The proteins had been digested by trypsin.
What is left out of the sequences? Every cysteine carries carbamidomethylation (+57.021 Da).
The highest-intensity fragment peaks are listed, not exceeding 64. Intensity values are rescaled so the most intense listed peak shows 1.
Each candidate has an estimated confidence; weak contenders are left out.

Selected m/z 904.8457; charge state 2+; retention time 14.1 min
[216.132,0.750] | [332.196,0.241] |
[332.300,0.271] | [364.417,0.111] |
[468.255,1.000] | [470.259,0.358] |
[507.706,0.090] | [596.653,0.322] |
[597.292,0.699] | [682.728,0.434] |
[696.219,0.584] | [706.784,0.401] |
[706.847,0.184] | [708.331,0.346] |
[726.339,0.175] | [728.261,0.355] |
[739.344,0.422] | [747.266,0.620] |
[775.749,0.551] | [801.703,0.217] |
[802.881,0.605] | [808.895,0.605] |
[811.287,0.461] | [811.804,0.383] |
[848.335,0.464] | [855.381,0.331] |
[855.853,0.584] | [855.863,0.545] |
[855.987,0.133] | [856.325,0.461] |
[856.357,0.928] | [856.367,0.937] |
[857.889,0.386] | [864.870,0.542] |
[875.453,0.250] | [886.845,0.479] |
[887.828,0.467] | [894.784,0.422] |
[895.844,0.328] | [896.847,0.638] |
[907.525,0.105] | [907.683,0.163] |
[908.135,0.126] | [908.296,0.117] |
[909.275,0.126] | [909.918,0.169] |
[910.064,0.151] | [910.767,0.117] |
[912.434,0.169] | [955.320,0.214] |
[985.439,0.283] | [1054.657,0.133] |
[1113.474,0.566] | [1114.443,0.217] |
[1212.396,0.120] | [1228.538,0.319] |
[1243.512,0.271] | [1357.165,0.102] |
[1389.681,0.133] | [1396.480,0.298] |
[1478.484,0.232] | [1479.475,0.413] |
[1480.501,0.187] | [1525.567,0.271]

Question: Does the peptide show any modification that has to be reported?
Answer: Affirmative: phosphorylation on S5.

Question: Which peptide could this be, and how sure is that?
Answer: GLQDS(ph)DEEEEEHPSK [confident]

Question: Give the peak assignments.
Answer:
468.255  y4
597.292  y5
726.339  y6
855.381  y7
1113.474  y9
696.219  b6
1212.396  b10
1478.484  b12
216.132  y2-H2O
708.331  y6-H2O
706.784  y12-H3PO4²⁺
811.287  y13-NH3²⁺
856.325  b8-H3PO4
855.863  prec-H3PO4²⁺
895.844  prec-H2O²⁺
856.357  prec-H3PO4²⁺ isotope
1479.475  b12 isotope

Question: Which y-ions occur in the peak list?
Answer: y4, y5, y6, y7 and y9.

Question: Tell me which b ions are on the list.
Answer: b6, b10 and b12.